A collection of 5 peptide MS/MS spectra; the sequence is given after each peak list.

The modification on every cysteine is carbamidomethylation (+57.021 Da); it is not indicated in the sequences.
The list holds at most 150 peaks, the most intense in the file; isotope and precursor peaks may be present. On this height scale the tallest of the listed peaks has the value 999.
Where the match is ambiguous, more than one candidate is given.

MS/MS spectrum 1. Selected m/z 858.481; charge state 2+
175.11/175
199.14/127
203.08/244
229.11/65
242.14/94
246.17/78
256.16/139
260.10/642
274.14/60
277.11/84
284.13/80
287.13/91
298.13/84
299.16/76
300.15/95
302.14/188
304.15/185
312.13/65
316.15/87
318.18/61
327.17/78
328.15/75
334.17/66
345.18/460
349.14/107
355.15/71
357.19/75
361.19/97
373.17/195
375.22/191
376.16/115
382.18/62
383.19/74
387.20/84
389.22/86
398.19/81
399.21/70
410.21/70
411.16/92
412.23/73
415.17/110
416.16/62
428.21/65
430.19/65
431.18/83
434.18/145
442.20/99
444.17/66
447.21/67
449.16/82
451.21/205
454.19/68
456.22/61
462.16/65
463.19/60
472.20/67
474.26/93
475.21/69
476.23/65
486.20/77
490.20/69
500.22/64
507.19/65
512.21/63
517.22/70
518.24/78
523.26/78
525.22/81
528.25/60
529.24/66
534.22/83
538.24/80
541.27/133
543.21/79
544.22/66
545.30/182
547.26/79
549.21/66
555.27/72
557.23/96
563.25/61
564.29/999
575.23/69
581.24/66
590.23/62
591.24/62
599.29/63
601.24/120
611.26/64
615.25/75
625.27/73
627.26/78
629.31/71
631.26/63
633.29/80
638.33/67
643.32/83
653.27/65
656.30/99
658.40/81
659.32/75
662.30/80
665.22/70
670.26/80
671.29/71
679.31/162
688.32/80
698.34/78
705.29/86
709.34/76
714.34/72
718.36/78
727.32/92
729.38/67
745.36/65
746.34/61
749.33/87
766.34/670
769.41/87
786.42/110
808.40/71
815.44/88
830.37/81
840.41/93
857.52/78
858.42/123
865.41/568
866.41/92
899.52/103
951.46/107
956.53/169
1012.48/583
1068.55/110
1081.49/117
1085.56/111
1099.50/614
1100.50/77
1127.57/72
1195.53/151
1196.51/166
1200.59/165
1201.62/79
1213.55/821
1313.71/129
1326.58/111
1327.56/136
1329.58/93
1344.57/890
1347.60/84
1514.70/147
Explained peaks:
  246.17 y2 +VK
  361.19 y3 +D
  474.26 y4 +L
  545.30 y5 +A
  658.40 y6 +I
  786.42 y7 +Q
  899.52 y8 +I
  956.53 y9 +G
  1085.56 y10 +E
  1200.59 y11 +D
  1313.71 y12 +I
  199.14 b2 +VV
  256.16 b3 +G
  631.26 b6 +FID
  229.11 y2-NH3
  456.22 y4-H2O
  528.25 y5-NH3
  769.41 y7-NH3
  1068.55 y10-NH3
  375.22 a4
  1201.62 y11 isotope
Proposed sequence: VVGFIDEGIQIALDVK (0.90)
Source protein: Serine hydroxymethyltransferase (SHMT2, A0A671VP96)

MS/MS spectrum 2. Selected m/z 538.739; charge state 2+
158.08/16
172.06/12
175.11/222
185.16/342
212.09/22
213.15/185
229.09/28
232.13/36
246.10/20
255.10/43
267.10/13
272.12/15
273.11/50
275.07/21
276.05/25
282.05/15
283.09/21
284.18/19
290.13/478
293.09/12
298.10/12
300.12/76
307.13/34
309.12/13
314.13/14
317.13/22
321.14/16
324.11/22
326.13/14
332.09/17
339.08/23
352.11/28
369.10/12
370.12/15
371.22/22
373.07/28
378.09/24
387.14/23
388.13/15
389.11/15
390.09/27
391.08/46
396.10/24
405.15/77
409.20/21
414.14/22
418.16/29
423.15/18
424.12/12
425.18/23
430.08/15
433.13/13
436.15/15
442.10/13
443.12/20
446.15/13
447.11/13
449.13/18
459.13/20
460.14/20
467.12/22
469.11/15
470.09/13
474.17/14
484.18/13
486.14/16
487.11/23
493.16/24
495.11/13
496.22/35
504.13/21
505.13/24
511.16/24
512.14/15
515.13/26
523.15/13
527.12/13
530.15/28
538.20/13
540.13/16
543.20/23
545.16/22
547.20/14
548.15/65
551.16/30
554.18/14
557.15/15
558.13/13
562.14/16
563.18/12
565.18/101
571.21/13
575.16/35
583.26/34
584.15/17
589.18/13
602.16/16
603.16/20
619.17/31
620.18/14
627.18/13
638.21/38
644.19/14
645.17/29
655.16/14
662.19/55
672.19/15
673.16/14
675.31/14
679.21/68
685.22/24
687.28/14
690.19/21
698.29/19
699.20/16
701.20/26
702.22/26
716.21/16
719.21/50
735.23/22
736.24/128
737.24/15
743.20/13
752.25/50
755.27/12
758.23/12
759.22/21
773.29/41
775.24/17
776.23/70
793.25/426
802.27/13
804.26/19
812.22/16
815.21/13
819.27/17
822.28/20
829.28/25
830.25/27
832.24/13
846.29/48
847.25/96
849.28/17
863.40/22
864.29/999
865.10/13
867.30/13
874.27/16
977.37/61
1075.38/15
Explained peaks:
  175.11 y1 +R
  290.13 y2 +D
  405.15 y3 +D
  565.18 y4 +C
  679.21 y5 +N
  736.24 y6 +G
  793.25 y7 +G
  864.29 y8 +A
  977.37 y9 +I
  213.15 b2 +VI
  273.11 y2-NH3
  387.14 y3-H2O
  548.15 y4-NH3
  662.19 y5-NH3
  719.21 y6-NH3
  776.23 y7-NH3
  846.29 y8-H2O
  847.25 y8-NH3
  185.16 a2
  737.24 y6 isotope
  865.10 y8 isotope
Proposed sequence: VIAGGNCDDR (0.99)
Source protein: L-glutamate gamma-semialdehyde dehydrogenase (ALDH4A1, A0A671VPN3)

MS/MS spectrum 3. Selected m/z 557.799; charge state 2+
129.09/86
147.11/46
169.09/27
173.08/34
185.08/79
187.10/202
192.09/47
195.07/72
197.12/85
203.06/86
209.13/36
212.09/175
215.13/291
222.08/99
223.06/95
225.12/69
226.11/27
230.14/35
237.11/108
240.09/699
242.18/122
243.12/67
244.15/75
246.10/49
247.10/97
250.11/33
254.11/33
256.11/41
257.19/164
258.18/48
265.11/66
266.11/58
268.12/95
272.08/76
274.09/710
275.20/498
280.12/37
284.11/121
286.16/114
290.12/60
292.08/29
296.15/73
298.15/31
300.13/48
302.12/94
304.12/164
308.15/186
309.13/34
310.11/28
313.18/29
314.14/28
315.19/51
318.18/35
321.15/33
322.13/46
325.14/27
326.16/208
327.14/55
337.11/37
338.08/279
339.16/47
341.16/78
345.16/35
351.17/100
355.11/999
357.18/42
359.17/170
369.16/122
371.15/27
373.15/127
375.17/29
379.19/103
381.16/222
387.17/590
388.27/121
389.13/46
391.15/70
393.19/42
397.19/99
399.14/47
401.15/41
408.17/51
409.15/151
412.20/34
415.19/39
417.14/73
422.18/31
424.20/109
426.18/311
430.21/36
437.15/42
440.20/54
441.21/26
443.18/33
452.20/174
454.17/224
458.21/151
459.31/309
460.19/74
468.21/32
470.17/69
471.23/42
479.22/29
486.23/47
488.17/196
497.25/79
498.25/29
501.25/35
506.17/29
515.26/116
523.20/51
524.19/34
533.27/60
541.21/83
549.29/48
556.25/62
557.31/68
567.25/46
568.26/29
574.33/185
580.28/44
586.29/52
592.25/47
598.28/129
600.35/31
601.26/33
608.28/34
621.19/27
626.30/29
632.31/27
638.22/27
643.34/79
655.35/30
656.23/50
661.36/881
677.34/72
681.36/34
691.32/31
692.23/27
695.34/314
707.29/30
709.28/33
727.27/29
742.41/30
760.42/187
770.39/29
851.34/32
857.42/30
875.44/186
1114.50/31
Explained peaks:
  147.11 y1 +K
  275.20 y2 +K
  388.27 y3 +I
  459.31 y4 +A
  574.33 y5 +D
  661.36 y6 +S
  760.42 y7 +V
  875.44 y8 +D
  240.09 b2 +(pyro)-QQ
  355.11 b3 +D
  454.17 b4 +V
  541.21 b5 +S
  656.23 b6 +D
  727.27 b7 +A
  129.09 y1-H2O
  257.19 y2-H2O
  643.34 y6-H2O
  742.41 y7-H2O
  857.42 y8-H2O
  222.08 b2-H2O
  337.11 b3-H2O
  338.08 b3-NH3
  437.15 b4-NH3
  523.20 b5-H2O
  638.22 b6-H2O
  709.28 b7-H2O
  212.09 a2
  426.18 a4
  460.19 y4 isotope
Proposed sequence: (pyro)-QQDVSDAIKK (0.99)
Source protein: Aldehyde dehydrogenase (aldh3a2b, A0A671W9Z7)

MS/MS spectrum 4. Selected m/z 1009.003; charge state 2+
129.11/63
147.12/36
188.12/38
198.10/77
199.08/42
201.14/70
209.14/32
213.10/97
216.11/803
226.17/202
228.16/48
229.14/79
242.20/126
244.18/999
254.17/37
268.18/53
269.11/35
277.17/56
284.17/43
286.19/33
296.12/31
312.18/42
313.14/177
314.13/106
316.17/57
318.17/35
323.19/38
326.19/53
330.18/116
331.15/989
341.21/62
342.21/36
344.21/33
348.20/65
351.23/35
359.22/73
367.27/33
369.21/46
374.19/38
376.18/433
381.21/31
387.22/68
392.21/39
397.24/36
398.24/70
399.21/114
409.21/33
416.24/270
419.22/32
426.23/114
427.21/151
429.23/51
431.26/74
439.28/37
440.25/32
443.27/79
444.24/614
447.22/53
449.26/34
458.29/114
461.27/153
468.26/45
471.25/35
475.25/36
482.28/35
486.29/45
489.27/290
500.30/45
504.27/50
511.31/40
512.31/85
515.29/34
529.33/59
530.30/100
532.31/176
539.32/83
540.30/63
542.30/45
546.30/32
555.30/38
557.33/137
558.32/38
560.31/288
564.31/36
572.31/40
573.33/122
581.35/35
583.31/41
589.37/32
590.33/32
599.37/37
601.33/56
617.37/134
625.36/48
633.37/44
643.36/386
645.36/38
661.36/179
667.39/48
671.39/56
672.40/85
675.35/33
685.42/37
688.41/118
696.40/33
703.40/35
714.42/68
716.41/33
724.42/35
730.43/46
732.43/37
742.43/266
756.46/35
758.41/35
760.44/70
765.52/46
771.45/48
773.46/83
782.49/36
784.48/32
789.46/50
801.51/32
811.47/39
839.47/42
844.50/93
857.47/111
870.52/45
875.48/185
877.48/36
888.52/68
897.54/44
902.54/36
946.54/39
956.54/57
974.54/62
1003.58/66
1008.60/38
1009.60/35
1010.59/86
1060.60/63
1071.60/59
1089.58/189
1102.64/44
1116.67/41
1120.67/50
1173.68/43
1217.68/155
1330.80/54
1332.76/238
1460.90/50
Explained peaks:
  147.12 y1 +K
  244.18 y2 +P
  359.22 y3 +D
  458.29 y4 +V
  573.33 y5 +D
  672.40 y6 +V
  773.46 y7 +T
  844.50 y8 +A
  1120.67 y10 +YL
  1332.76 y12 +PD
  216.11 b2 +NT
  331.15 b3 +D
  444.24 b4 +I
  557.33 b5 +L
  685.42 b6 +K
  782.49 b7 +P
  897.54 b8 +D
  1060.60 b9 +Y
  1173.68 b10 +L
  129.11 y1-H2O
  226.17 y2-H2O
  341.21 y3-H2O
  555.30 y5-H2O
  1102.64 y10-H2O
  1217.68 y11-H2O
  198.10 b2-H2O
  313.14 b3-H2O
  426.23 b4-H2O
  427.21 b4-NH3
  539.32 b5-H2O
  667.39 b6-H2O
  765.52 b7-NH3
  188.12 a2
  416.24 a4
  529.33 a5
  558.32 b5 isotope
Proposed sequence: NTDILKPDYLATVDVDPK (0.99)
Source protein: Methanethiol oxidase (SELENBP1, A0A671U4Y0)

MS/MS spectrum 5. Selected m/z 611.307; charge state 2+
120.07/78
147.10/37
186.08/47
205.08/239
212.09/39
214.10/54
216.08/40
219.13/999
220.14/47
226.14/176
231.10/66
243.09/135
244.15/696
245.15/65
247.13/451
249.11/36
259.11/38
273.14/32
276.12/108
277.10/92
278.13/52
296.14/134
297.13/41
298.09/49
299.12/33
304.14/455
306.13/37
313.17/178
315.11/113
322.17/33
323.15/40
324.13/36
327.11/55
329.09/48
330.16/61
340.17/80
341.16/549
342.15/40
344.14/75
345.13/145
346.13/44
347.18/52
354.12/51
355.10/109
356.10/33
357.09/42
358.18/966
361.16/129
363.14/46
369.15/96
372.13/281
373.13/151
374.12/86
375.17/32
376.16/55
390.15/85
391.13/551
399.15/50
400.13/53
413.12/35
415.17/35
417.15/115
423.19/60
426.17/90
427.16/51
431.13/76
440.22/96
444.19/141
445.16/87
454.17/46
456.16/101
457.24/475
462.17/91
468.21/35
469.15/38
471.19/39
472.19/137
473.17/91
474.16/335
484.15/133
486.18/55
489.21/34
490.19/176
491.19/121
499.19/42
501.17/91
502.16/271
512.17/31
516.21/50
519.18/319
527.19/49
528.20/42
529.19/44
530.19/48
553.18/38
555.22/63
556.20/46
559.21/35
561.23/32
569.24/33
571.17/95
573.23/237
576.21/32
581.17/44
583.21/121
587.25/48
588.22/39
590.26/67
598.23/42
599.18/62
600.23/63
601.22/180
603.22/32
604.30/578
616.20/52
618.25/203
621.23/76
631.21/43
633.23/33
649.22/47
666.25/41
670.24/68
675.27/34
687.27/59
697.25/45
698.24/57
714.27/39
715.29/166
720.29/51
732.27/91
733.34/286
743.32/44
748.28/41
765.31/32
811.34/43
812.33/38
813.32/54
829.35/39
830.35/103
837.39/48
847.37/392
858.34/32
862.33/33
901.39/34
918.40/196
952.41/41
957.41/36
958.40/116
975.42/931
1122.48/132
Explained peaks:
  147.10 y1 +K
  244.15 y2 +P
  358.18 y3 +N
  457.24 y4 +V
  604.30 y5 +F
  733.34 y6 +E
  847.37 y7 +N
  918.40 y8 +A
  975.42 y9 +G
  1122.48 y10 +F
  247.13 b2 +VF
  304.14 b3 +G
  489.21 b5 +AN
  618.25 b6 +E
  765.31 b7 +F
  226.14 y2-H2O
  340.17 y3-H2O
  341.16 y3-NH3
  440.22 y4-NH3
  587.25 y5-NH3
  715.29 y6-H2O
  829.35 y7-H2O
  830.35 y7-NH3
  901.39 y8-NH3
  957.41 y9-H2O
  958.40 y9-NH3
  357.09 b4-H2O
  471.19 b5-H2O
  472.19 b5-NH3
  600.23 b6-H2O
  601.22 b6-NH3
  748.28 b7-NH3
  219.13 a2
  276.12 a3
  347.18 a4
  120.07 immonium F
Proposed sequence: VFGANEFVNPK (0.99)
Source protein: Alcohol dehydrogenase 1 (LOC115566466, A0A671WN04)

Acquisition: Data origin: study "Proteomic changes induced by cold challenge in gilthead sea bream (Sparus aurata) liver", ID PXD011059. The specimen is from Sparus aurata. The study examines how liver protein abundance in juvenile gilthead sea bream changes when water temperature drops, mimicking winter conditions. Fish in recirculating aquaculture tanks were cooled from 18 °C to 11 °C over 4 weeks, then held at 11 °C for 4 more weeks. Livers were sampled at the start (t0), end of cooling (t1) and end of cold maintenance (t2), pooled in three pools of three fish per time point, and analysed by label-free shotgun proteomics with two technical replicates. Digestion protease: trypsin. Instrument used: Q-Tof Ultima. The fragment scans are low resolution (about ±0.5 m/z).